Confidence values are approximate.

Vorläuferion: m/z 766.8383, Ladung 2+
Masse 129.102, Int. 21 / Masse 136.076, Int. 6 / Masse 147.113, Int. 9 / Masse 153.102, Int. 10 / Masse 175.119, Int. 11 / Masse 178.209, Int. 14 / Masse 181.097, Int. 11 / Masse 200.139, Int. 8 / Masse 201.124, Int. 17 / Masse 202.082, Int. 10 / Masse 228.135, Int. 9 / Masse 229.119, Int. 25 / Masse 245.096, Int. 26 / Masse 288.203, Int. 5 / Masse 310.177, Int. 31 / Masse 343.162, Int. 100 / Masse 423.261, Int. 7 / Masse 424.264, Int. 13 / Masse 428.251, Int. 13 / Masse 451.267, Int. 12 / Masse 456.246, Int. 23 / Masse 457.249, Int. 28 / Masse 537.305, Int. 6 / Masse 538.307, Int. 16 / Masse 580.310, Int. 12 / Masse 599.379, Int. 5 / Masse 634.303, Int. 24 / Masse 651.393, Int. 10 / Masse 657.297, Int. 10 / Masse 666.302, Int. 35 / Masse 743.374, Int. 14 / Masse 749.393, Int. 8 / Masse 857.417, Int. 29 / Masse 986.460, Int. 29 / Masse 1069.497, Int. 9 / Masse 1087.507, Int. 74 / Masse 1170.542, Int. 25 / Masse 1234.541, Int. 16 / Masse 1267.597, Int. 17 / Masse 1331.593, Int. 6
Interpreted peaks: 175.119 is y1 | 288.203 is y2 | 451.267 is y3 | 580.310 is y4 | 743.374 is y5 | 857.417 is y6 | 986.460 is y7 | 1087.507 is y8 | 1234.541 is y9 | 1331.593 is y10 | 666.302 is y10²⁺ | 202.082 is b2 | 1069.497 is y8-H2O | 1170.542 is y9-CH4SO | 1267.597 is y10-CH4SO | 634.303 is y10-CH4SO²⁺ | 657.297 is y10-H2O²⁺ | 136.076 is imm. Y
Possible identities:
#1 SNPM(+15.99)TENYEYIR (prob. 99%)
PTMs: oxidation on M4
Formula: C65H97N17O24S
Precursor error: +0.5 ppm
Neutral mass: 1531.662 Da
Order not shown by the fragments: S1-N2

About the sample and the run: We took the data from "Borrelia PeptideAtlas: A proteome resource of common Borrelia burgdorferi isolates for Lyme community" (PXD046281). Material from Borreliella burgdorferi was analysed. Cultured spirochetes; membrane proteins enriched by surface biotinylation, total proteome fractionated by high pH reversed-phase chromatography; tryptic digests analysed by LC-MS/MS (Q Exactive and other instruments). Recorded for this sample: run type: fraction series; strain: B31-5A4; extract: total proteome, high pH reversed-phase fractionation; fraction: fraction 11.